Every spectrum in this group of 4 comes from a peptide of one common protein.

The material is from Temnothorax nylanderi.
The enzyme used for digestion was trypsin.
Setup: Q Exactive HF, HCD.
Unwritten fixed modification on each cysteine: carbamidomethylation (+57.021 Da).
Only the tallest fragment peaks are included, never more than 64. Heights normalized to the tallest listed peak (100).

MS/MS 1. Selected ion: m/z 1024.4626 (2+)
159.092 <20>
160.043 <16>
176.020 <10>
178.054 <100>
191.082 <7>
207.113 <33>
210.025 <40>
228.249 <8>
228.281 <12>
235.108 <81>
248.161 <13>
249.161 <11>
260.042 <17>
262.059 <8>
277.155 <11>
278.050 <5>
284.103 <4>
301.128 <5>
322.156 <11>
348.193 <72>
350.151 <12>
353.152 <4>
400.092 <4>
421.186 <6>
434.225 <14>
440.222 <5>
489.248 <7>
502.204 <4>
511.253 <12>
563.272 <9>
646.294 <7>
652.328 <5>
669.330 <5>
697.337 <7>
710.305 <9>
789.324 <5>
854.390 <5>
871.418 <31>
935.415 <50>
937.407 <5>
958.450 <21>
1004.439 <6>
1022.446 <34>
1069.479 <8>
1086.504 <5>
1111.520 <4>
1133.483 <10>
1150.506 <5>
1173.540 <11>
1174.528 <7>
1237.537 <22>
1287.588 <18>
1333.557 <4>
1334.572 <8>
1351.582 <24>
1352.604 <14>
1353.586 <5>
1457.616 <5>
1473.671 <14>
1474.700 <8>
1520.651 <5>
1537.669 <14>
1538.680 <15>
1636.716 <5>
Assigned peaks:
| m/z | ion |
|---|---|
| 159.092 | W immonium |
| 207.113 | a_2 |
| 235.108 | b_2 |
| 248.161 | y_2 |
| 249.161 | YL-CO internal |
| 277.155 | YL internal |
| 301.128 | WN internal |
| 322.156 | YW-CO internal |
| 348.193 | b_3 |
| 350.151 | YW internal |
| 434.225 | y_4 |
| 511.253 | b_4 |
| 563.272 | y_5 |
| 697.337 | b_5 |
| 710.305 | y_6 |
| 871.418 | y_8-CH4SO |
| 935.415 | y_8 |
| 958.450 | y_9-CH4SO |
| 1004.439 | y_9-H2O |
| 1022.446 | y_9 |
| 1086.504 | y_10-CH4SO |
| 1133.483 | y_10-NH3 |
| 1150.506 | y_10 |
| 1173.540 | y_11-CH4SO |
| 1237.537 | y_11 |
| 1287.588 | y_12-CH4SO |
| 1351.582 | y_12 |
| 1473.671 | y_13-CH4SO |
| 1537.669 | y_13 |
| 1538.680 | y_13 M+1 |
Assignment: AYLYWNSQSPQM[+15.9949]EGETK - 99%

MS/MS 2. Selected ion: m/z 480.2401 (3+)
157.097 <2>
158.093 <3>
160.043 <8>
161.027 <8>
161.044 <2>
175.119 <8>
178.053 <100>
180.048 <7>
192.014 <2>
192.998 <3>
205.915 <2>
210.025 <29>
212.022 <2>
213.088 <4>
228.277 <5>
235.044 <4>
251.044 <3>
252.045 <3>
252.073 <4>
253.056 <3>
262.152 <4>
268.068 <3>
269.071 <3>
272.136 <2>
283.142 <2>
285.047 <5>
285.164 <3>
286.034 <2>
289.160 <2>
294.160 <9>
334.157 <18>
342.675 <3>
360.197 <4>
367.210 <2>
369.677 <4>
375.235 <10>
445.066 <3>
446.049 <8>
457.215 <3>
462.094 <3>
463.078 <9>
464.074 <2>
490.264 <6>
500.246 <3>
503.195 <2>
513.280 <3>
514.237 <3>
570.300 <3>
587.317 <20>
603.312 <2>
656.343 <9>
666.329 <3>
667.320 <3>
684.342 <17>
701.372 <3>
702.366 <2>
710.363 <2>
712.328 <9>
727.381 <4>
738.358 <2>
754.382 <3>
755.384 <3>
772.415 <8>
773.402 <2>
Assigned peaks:
| m/z | ion |
|---|---|
| 158.093 | y_1-NH3 |
| 175.119 | y_1 |
| 262.152 | y_2 |
| 283.142 | ANP internal |
| 294.160 | y_5++ |
| 334.157 | b_6++ |
| 342.675 | y_6-NH3++ |
| 367.210 | b_3 |
| 369.677 | b_7++ |
| 375.235 | y_3 |
| 490.264 | y_4 |
| 587.317 | y_5 |
| 667.320 | b_6 |
| 684.342 | y_6-NH3 |
| 710.363 | a_7 |
| 738.358 | b_7 |
| 754.382 | y_7-H2O |
Assignment: [-17.0265]-QRVENGANPDLSR - 99%

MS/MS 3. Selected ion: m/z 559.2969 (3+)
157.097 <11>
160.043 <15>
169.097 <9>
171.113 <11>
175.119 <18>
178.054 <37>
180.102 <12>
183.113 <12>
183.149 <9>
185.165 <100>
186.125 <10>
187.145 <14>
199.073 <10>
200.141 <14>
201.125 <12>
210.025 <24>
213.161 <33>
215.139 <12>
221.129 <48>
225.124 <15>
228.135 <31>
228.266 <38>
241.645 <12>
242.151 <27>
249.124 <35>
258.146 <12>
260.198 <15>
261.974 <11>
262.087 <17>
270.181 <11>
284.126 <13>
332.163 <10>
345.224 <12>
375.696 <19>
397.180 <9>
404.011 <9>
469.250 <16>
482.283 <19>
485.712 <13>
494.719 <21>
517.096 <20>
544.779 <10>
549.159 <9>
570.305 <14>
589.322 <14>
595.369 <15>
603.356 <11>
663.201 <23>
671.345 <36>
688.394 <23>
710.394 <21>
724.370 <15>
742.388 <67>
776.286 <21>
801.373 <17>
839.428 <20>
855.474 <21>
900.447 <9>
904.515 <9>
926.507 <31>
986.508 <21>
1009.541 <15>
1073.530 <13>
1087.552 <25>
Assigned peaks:
| m/z | ion |
|---|---|
| 225.124 | b_2-NH3 |
| 242.151 | b_2 |
| 258.146 | y_2-NH3 |
| 332.163 | IM[+15.9949]A internal |
| 469.250 | y_4 |
| 570.305 | y_5 |
| 603.356 | b_5 |
| 671.345 | y_6 |
| 724.370 | y_7-H2O |
| 742.388 | y_7 |
| 855.474 | y_8 |
| 926.507 | y_9 |
| 1009.541 | y_10-CH4SO |
| 1073.530 | y_10 |
Assignment: IQTFIM[+15.9949]ALATTGHQK - 90%

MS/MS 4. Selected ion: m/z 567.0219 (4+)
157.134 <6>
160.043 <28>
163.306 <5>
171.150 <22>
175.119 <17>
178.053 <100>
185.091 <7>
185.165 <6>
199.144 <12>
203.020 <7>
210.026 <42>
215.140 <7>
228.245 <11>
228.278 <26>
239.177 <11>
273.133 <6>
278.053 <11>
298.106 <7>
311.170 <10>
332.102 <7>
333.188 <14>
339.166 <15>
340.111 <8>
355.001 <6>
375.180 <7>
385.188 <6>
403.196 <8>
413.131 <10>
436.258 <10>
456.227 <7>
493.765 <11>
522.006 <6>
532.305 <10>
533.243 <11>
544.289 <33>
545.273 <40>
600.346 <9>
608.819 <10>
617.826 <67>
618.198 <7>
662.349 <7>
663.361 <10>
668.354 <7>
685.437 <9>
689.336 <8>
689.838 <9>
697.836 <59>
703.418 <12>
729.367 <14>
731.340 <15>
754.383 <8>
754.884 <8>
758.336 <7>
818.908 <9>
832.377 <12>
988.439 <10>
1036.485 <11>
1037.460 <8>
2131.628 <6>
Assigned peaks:
| m/z | ion |
|---|---|
| 171.150 | a_2 |
| 175.119 | y_1 |
| 199.144 | b_2 |
| 493.765 | y_8++ |
| 533.243 | y_4 |
| 544.289 | y_9++ |
| 608.819 | y_10-H2O++ |
| 617.826 | y_10++ |
| 689.336 | y_11-NH3++ |
| 689.838 | y_11-NH3++ M+1 |
| 697.836 | y_11++ |
| 729.367 | y_6 |
| 754.383 | y_12++ |
| 754.884 | y_12++ M+1 |
| 818.908 | y_13++ |
| 1037.460 | b_18-NH3++ |
Assignment: VVEEGDELCFTTRPVPTCR - 99%

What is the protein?
Vitellogenin (DBV15_01195, A0A4S2JB42, Temnothorax longispinosus).